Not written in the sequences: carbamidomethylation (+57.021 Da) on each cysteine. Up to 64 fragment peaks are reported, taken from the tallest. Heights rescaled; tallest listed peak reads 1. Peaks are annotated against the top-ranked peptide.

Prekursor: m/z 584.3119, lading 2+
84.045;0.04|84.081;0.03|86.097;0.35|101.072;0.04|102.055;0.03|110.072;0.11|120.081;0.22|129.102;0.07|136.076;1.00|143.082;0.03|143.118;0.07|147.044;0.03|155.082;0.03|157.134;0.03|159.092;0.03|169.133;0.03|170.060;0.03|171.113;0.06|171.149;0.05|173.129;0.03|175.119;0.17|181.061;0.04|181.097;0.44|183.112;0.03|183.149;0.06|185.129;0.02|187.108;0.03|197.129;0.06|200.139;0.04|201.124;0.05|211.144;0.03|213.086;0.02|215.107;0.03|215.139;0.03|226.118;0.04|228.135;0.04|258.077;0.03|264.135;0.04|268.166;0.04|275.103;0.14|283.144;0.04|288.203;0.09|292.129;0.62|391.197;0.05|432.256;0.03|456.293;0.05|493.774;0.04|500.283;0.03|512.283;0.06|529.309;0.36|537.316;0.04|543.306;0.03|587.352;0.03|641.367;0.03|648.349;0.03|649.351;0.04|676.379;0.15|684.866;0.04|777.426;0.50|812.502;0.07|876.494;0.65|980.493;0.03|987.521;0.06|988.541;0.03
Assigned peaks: y1 +R 175.119, y4 +GIS 432.256, y5 +P 529.309, y6 +F 676.379, y7 +T 777.426, y8 +V 876.494, b2 +YQ 292.129, b3 +V 391.197, y5-NH3 512.283, y9-NH3 987.521, y9-H2O++ 493.774, b2-NH3 275.103, a2 264.135, int GI-CO 143.118, int PG 155.082, int GI 171.113, int VT-CO 173.129, int VT-H2O 183.112, int QV-CO 200.139, int VT 201.124, int QV 228.135, int PGI 268.166, imm Q-NH3 84.045, imm L/I 86.097, imm Q 101.072, imm F 120.081, imm Y 136.076
Assignment: YQVTFPGISR
Reliability: 0.98
Calculated mass: 1166.6084 Da
Matched intensity: 73%
Cleavages seen: 6 of 9
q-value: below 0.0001
Measured neutral mass: 1166.609 Da

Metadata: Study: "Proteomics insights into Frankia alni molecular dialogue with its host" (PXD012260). Organism(s): Frankia alni ACN14a. Sample details: strain: ACN14a. For digestion, trypsin was used. Spectrometer: Q Exactive.